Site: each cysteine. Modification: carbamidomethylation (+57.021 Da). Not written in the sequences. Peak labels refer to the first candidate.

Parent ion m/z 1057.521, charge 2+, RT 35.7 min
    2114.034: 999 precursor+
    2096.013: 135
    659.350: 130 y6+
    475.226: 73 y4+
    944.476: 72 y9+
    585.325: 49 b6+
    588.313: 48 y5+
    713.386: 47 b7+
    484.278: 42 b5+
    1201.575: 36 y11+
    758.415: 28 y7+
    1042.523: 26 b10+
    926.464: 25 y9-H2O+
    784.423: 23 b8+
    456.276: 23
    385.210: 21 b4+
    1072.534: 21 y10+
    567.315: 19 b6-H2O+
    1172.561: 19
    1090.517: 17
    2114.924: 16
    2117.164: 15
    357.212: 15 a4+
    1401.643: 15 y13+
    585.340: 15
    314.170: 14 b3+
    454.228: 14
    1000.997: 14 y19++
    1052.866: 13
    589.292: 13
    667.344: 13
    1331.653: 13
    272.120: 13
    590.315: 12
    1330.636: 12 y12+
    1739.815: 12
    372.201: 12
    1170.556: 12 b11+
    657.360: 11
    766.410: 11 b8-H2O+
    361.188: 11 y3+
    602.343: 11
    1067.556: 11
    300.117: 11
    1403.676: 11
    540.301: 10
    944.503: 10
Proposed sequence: LEAAVTQAEQ[Deamidated]QGEVALNDAR, strong
Mods: deamidation on Q10; Monoisotopic mass: 2113.0287 Da; Cleavages seen: 15 of 19; Residues whose order the peaks leave open: E2-A3, G12-E13, D18-R20

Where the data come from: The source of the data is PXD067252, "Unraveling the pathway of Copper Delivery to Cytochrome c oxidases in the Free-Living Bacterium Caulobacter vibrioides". Material from Caulobacter vibrioides NA1000 was analysed. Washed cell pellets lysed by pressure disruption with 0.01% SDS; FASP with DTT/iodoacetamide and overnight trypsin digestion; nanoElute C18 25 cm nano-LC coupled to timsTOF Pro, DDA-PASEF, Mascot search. Recorded for this sample: strain: NA1000; material: whole cells. Protease used: trypsin. Acquired on timsTOF Pro.